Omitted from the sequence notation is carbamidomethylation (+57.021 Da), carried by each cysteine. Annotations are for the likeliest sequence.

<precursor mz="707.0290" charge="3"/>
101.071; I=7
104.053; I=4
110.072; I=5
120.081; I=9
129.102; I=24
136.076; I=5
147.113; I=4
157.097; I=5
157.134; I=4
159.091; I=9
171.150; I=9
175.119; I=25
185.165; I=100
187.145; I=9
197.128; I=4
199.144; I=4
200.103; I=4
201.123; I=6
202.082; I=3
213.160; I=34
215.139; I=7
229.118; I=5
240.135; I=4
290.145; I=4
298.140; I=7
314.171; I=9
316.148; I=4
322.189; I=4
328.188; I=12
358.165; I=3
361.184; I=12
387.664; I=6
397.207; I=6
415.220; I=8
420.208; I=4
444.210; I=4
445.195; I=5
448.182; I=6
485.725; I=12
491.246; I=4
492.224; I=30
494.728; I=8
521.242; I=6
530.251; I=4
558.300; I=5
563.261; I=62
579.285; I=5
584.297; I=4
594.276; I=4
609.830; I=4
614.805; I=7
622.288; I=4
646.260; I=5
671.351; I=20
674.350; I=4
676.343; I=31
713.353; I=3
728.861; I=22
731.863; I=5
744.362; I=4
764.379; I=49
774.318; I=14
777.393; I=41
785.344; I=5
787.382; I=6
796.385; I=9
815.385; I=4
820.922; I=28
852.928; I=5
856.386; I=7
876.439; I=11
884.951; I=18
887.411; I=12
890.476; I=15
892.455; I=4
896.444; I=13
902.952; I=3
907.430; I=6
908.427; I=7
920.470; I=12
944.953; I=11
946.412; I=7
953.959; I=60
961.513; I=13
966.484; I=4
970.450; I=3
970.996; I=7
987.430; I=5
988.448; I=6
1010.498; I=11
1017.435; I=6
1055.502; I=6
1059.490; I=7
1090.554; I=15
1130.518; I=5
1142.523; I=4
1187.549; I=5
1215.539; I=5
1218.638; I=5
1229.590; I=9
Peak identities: 104.053 -> Imm-M | 175.119 -> y1 | 185.165 -> a2 | 187.145 -> int. LT-CO | 197.128 -> int. LT-H2O | 201.123 -> int. SL | 213.160 -> b2 | 215.139 -> int. LT | 229.118 -> int. ID | 290.145 -> y2 | 298.140 -> int. IDS-H2O | 314.171 -> int. EAL | 316.148 -> int. IDS | 328.188 -> b3 | 361.184 -> y3 | 397.207 -> b4-H2O | 415.220 -> b4 | 445.195 -> int. DSLE | 492.224 -> y4 | 563.261 -> y5 | 609.830 -> y11²⁺ | 674.350 -> y12²⁺ | 676.343 -> y6 | 713.353 -> b13-H2O²⁺ | 731.863 -> y13²⁺ | 777.393 -> y7 | 787.382 -> y14-H2O²⁺ | 796.385 -> y14²⁺ | 852.928 -> y15²⁺ | 890.476 -> y8 | 896.444 -> y16²⁺ | 944.953 -> y17-H2O²⁺ | 953.959 -> y17²⁺ | 961.513 -> y9 | 1010.498 -> y18²⁺ | 1090.554 -> y10 | 1229.590 -> b11
Best candidate: VIDSLEDEKEALTLAMADR, fairly high
Modifications: none
Formula: C89H151N23O34S
Theoretical neutral mass: 2118.0515 Da
Precursor error: +6.5 ppm
Backbone bonds with an ion: 18 of 18
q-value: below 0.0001
Protein's organism: Mus musculus
Stretches of unproven order: none
Further peaks fit a co-eluting peptide: CDRVDQLTAQLADLAARGEGESPQAR [z=4] - 558.300 -> y5 | 646.260 -> b5 | 744.362 -> y7 | 774.318 -> b6 | 988.448 -> b8 | 1059.490 -> b9 | 1187.549 -> b10

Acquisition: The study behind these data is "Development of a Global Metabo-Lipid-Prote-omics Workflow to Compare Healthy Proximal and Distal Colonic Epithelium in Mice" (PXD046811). Organism: Mus musculus. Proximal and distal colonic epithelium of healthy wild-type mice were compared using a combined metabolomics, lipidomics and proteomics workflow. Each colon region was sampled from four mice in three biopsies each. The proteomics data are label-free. Experimental condition: genotype: wild type; health: healthy. The sample was digested using trypsin. For these measurements the instrument was Q Exactive HF-X and fragmentation was done by HCD.